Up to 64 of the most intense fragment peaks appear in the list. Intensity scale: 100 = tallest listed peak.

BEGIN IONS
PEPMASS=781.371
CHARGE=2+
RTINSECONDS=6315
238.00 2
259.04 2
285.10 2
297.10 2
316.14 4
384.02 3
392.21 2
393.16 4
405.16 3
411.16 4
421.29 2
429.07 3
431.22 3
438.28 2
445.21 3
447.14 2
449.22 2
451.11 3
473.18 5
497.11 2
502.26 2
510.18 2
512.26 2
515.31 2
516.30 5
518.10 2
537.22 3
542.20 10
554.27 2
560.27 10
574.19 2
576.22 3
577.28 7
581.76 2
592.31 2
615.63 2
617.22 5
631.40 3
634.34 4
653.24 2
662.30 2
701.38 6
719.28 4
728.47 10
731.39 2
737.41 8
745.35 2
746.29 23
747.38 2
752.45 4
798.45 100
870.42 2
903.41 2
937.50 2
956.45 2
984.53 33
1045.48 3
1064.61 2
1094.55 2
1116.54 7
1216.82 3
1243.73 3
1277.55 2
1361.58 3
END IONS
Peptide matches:
#1 EESTMWPGQAQGLK, probability 99%
Monoisotopic mass: 1560.7242 Da; Share of listed intensity explained: 53%; Bonds covered: 7 of 13; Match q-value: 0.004
Interpreted peaks: b2 at 259.04, b4-H2O at 429.07, y4 at 445.21, b4 at 447.14, y5 at 516.30, b5-H2O at 560.27, y7 at 701.38, b6-H2O at 746.29, b6-H2O iso1 at 747.38, y8 at 798.45, y9 at 984.53

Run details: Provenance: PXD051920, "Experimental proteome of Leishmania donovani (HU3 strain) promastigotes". The sample comes from Leishmania donovani. Recorded for this sample: strain: HU3; material: promastigote cells; time: mid-logarithmic growth phase; medium: RPMI with 10% fetal bovine serum and hemin. Peptides were generated by digestion with trypsin. For these measurements the instrument was LTQ Orbitrap Velos. Fragment m/z values are accurate only to about 0.5.